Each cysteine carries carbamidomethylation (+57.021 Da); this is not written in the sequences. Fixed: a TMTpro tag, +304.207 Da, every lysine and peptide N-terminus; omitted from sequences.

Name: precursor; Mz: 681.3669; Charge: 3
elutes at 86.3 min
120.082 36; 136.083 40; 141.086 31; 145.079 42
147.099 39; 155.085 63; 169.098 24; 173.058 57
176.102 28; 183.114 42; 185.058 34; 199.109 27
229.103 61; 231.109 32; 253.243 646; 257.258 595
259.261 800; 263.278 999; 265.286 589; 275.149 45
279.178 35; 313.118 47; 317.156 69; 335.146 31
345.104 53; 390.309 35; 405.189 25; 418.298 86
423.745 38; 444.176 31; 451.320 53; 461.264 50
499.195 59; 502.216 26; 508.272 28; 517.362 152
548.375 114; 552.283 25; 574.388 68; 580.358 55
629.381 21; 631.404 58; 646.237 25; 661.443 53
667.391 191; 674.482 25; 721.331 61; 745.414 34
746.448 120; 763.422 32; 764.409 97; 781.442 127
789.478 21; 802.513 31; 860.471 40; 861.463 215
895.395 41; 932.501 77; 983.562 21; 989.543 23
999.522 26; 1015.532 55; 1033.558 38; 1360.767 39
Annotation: 861.463 (b6), 667.391 (y3), 517.362 (b2), 781.442 (y4), 746.448 (b5), 764.409 (y4-17), 418.298 (b1), 932.501 (b7), 574.388 (b3), 631.404 (b4), 580.358 (y2), 1015.532 (b8-18), 345.104 (internal GGDD), 451.320 (y1), 1033.558 (b8), 390.309 (a1), 763.422 (y4-18)
Leading candidate: IVGGDDATEVNSEK
ID confidence: very strong
Mods: only the fixed ones
Chemical formula: C74[13C]14H146N18[15N]4O32
Precursor mass error: -1.8 ppm
Observed mass: 2041.079 Da
Order not fixed by the main ion series: E9-V10

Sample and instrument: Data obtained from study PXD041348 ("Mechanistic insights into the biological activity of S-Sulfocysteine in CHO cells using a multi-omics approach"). The sample material stems from Cricetulus griseus. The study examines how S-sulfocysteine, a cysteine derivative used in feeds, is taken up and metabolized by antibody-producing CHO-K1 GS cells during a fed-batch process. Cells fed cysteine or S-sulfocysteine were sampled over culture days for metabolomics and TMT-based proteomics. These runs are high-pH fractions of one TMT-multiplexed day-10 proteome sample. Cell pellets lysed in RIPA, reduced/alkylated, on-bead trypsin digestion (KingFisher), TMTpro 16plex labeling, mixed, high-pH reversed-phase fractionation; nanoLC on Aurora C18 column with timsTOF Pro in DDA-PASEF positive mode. The sample: run type: fraction series; strain: CHO-K1 GS; material: cells; extract: tryptic peptides, high pH reversed-phase fraction; fraction: fraction 1. Proteins were subjected to digestion with trypsin. Acquisition instrument: timsTOF Pro.